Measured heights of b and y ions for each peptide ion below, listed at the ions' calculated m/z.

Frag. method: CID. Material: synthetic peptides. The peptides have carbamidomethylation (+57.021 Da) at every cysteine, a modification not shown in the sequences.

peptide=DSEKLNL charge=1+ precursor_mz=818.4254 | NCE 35
332.11 [6] <b(3)>
359.23 [1] <y(3)>
460.20 [31] <b(4)>
487.32 [16] <y(4)>
573.29 [100] <b(5)>
616.37 [9] <y(5)>
687.33 [60] <b(6)>
703.40 [30] <y(6)>

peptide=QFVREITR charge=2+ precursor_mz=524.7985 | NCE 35
175.12 [85] <y(1)>
259.65 [4] <y(4)^2+>
276.13 [36] <b(2)>
330.68 [9] <b(5)^2+>
337.70 [8] <y(5)^2+>
375.20 [13] <b(3)>
387.24 [20] <y(6)^2+>
389.25 [100] <y(3)>
437.74 [17] <b(7)^2+>
460.77 [44] <y(7)^2+>
518.29 [66] <y(4)>
531.30 [10] <b(4)>
660.35 [60] <b(5)>
674.39 [6] <y(5)>
773.46 [28] <y(6)>
874.48 [70] <b(7)>
920.53 [7] <y(7)>

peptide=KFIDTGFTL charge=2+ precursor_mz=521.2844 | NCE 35
233.15 [58] <y(2)>
276.17 [4] <b(2)>
380.22 [5] <y(3)>
389.25 [46] <b(3)>
405.21 [2] <b(7)^2+>
437.24 [7] <y(4)>
455.74 [53] <b(8)^2+>
504.28 [30] <b(4)>
538.29 [21] <y(5)>
605.33 [20] <b(5)>
653.31 [43] <y(6)>
662.35 [8] <b(6)>
766.40 [7] <y(7)>
809.42 [100] <b(7)>
910.47 [93] <b(8)>